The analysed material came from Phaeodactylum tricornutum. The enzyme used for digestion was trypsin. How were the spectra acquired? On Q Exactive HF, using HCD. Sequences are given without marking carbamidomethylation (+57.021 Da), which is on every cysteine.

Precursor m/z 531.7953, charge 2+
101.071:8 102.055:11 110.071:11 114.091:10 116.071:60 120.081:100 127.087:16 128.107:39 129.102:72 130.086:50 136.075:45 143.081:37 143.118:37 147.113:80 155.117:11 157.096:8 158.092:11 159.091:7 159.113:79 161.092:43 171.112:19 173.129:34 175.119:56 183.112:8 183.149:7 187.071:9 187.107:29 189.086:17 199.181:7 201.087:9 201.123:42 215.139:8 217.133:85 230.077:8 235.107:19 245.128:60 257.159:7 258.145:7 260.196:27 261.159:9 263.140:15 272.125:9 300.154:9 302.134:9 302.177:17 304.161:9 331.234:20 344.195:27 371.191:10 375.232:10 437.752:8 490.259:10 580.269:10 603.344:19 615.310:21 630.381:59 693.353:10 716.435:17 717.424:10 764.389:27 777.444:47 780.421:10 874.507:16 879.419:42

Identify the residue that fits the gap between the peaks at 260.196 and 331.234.
Taking the difference yields 71.038, in agreement with alanine (A), residue mass 71.037.

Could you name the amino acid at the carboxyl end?
Lysine, i.e. K.

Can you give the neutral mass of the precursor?
Applying (m/z − 1.00728) × 2 yields 1061.576 Da.

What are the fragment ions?
147.113 y1, 260.196 y2, 331.234 y3, 630.381 y6, 777.444 y7, 874.507 y8, 437.752 y8++, 189.086 b2, 129.102 y1-H2O, 130.086 y1-NH3, 161.092 a2, 258.145 a3, 272.125 internal-AEA, 300.154 internal-VAE, 344.195 internal-PFV, 371.191 internal-VAEA, 615.310 internal-PFVAEA, 102.055 immonium E, 120.081 immonium F

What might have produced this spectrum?
STPFVAEALK, probability 0.99

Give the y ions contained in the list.
y1, y2, y3, y6, y7 and y8.

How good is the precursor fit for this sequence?
With a calculated m/z of 531.7951, the error comes to +0.3 ppm.

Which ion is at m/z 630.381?
The signal at m/z 630.381 corresponds to y6, namely the last 6 residues (VAEALK), charge 1+.